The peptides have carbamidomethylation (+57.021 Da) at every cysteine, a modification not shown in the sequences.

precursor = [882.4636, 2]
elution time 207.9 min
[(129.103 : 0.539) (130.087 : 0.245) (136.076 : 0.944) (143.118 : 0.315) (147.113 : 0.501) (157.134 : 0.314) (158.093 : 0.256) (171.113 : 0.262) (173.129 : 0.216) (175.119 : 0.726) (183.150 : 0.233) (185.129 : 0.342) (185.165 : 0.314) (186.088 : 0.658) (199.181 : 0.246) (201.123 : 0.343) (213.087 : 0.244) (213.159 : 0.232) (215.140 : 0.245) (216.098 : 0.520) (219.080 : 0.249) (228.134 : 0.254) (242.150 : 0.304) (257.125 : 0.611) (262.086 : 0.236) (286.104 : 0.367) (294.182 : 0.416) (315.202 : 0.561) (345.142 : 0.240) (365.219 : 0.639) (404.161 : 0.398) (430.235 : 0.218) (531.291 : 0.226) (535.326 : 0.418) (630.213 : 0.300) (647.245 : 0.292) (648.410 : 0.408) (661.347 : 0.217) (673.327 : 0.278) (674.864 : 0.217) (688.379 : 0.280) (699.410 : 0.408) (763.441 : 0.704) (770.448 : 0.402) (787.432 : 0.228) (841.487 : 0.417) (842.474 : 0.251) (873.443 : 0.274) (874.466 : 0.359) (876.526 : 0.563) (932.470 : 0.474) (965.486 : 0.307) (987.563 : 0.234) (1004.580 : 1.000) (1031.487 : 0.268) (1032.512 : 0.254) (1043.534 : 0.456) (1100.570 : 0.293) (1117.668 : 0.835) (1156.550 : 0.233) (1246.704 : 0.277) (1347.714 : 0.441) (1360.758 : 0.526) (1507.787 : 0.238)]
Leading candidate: NAAM[Oxidation]NEIQIDLGIAFK
Probability: 90%
Molecular formula: C77H126N20O25S; Mass error: +11.5 ppm; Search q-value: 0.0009; Order not fixed by the main ion series: N1-A2, G12-I13
Peak assignments: 129.103 y1-18 | 130.087 y1-17 | 143.118 int(LG-28) | 147.113 y1 | 157.134 int(IA-28) | 158.093 a2 | 171.113 int(LG) | 185.129 int(IA) | 186.088 b2 | 219.080 int(AM[Oxidation]) | 242.150 int(IQ) | 257.125 b3 | 262.086 int(M[Oxidation]N) | 294.182 y2 | 365.219 y3 | 404.161 b4 | 535.326 y5 | 630.213 b6-17 | 647.245 b6 | 648.410 y6 | 763.441 y7 | 873.443 p-18^2 | 876.526 y8 | 987.563 y9-17 | 1004.580 y9 | 1117.668 y10 | 1246.704 y11 | 1360.758 y12 | 1507.787 y13

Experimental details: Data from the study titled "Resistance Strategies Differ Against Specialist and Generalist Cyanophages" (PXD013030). Sample conditions: organism: Synechococcus; treatment: cyanophage infection. The protein sample was treated with trypsin for digestion. The instrument was Q Exactive, and the fragmentation method was HCD.